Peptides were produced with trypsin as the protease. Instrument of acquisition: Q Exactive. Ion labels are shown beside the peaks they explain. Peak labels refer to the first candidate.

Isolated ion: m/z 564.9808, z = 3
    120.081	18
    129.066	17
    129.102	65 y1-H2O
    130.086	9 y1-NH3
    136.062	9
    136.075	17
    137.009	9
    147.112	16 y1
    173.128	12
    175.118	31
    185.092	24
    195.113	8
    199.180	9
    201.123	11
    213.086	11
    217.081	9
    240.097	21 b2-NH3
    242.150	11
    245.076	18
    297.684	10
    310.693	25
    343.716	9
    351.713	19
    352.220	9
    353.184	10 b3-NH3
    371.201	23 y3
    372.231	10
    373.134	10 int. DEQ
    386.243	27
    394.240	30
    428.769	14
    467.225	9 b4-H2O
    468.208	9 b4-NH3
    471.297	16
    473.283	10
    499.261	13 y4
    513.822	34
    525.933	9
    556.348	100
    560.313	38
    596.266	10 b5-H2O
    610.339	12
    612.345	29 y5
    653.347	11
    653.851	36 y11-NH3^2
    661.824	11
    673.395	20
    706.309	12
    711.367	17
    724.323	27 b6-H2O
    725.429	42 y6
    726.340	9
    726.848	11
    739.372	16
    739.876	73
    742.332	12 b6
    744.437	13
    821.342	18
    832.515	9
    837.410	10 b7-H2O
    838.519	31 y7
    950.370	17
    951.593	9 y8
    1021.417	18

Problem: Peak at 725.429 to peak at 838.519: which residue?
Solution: Taking the difference yields 113.090, in agreement with leucine or isoleucine (L/I), residue mass 113.084.

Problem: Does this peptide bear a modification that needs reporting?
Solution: Negative.

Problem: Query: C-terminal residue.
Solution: K, lysine.

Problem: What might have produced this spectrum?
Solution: QQLDEQILLLQHSK
Confidence: very strong